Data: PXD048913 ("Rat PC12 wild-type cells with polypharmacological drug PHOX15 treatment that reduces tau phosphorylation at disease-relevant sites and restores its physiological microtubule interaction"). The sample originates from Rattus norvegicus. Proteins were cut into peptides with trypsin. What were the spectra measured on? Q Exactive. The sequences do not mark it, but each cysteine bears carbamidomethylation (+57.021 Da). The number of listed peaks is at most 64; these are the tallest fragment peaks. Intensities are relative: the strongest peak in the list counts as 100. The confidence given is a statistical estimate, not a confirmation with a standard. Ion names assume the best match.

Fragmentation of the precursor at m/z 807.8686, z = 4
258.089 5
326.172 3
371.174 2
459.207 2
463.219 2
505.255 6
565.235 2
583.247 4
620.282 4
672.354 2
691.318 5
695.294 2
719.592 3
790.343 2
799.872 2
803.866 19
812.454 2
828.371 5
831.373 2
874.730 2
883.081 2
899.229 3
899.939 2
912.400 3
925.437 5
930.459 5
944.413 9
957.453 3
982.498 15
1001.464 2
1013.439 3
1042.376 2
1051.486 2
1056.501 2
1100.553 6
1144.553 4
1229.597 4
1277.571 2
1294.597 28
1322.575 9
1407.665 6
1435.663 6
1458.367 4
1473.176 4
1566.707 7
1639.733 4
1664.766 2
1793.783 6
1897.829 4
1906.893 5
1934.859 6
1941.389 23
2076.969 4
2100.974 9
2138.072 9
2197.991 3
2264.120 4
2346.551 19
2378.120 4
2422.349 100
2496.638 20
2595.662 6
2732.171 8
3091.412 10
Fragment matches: y4 at 505.26; y5 at 620.28; y6 at 691.32; y7 at 828.37; y8 at 925.44; y8++ at 463.22; y12 at 1294.60; y13 at 1407.67; y15 at 1664.77; y16 at 1793.78; y17 at 1906.89; y19 at 2100.97; y29 at 3091.41; b6 at 583.25; b9 at 944.41; b13 at 1322.58; b14 at 1435.66; b16++ at 831.37; b18 at 1934.86; y12-NH3 at 1277.57; b6-H2O at 565.24; b10-H2O at 1013.44; PCI internal at 371.17
Peptide: HGDSSVFVDSPHGLEPCIPSQGPHADLGCR
P(correct): 99%
Modified residues: only the fixed ones; Theoretical neutral mass: 3227.4513 Da; Mass error: -1.9 ppm; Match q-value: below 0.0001; From protein: Death domain-containing membrane protein NRADD (Nradd, Q8K5A9); Precursor neutral mass: 3227.445 Da; Order not fixed by the main ion series: G2-V6, F7-D9, S10-P11, H12-G13, P19-G22, L27-R30
Likely co-fragmented peptide: TSPVEGLSGNPADLEK, 2+, precursor 807.40. Ions: y6 at 672.35; y9 at 930.46; y11 at 1100.55; y12 at 1229.60